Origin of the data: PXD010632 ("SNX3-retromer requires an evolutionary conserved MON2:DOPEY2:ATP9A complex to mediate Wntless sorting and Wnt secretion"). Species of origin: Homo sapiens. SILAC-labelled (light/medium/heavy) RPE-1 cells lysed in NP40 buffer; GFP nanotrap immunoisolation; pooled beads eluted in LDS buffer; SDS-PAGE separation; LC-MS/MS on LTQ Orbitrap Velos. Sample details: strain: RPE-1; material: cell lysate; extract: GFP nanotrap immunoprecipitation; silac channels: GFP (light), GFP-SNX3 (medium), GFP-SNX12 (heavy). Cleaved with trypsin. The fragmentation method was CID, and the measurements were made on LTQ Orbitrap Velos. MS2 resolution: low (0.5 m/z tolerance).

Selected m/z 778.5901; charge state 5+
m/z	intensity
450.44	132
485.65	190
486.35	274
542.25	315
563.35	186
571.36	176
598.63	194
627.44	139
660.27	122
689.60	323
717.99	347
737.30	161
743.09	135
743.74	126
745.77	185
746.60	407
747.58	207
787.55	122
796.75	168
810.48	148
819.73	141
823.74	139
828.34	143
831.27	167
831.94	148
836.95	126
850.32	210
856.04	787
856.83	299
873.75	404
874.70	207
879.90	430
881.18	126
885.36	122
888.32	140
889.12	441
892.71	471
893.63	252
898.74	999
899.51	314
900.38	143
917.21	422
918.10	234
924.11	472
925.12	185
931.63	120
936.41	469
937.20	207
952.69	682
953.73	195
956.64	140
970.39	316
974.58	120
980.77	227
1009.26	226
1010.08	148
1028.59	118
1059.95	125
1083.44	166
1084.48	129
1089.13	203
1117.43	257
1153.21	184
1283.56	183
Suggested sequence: AAGHYQAEAALLQC[+57.0215]TADTLAD[+57.0215]AVLITTAHAWQHQGK
Match confidence: 15%
Other contenders: AAGHYQAEAALLQC[+57.0215]TADTLADAVLITTAHAWQH[+57.0215]QGK (prob. 10%); AAGHYQAEAALLQC[+57.0215]TADTLADAVLITTAH[+57.0215]AWQHQGK (prob. 10%); something else (prob. 65%)
The site of the modification is ambiguous.
Precursor neutral mass: 3887.914 Da
Interpreted peaks (top candidate):
450.44	132	b9(2+)
485.65	190	unknown
486.35	274	unknown
542.25	315	b11(2+)
563.35	186	unknown
571.36	176	unknown
598.63	194	unknown
627.44	139	unknown
660.27	122	unknown
689.60	323	y12(2+)
717.99	347	unknown
737.30	161	unknown
743.09	135	b14(2+)
743.74	126	unknown
745.77	185	unknown
746.60	407	unknown
747.58	207	unknown
787.55	122	unknown
796.75	168	unknown
810.48	148	unknown
819.73	141	unknown
823.74	139	unknown
828.34	143	b8
831.27	167	unknown
831.94	148	unknown
836.95	126	unknown
850.32	210	unknown
856.04	787	y23(3+)
856.83	299	unknown
873.75	404	unknown
874.70	207	unknown
879.90	430	unknown
881.18	126	unknown
885.36	122	unknown
888.32	140	unknown
889.12	441	unknown
892.71	471	unknown
893.63	252	unknown
898.74	999	y24(3+)
899.51	314	unknown
900.38	143	unknown
917.21	422	y16(2+)
918.10	234	unknown
924.11	472	unknown
925.12	185	unknown
931.63	120	unknown
936.41	469	y25(3+)
937.20	207	unknown
952.69	682	y17(2+)
953.73	195	unknown
956.64	140	unknown
970.39	316	b10
974.58	120	unknown
980.77	227	unknown
1009.26	226	y18(2+)
1010.08	148	unknown
1028.59	118	unknown
1059.95	125	y19(2+)
1083.44	166	b11
1084.48	129	b11 13C
1089.13	203	unknown
1117.43	257	y20(2+)
1153.21	184	unknown
1283.56	183	y23(2+)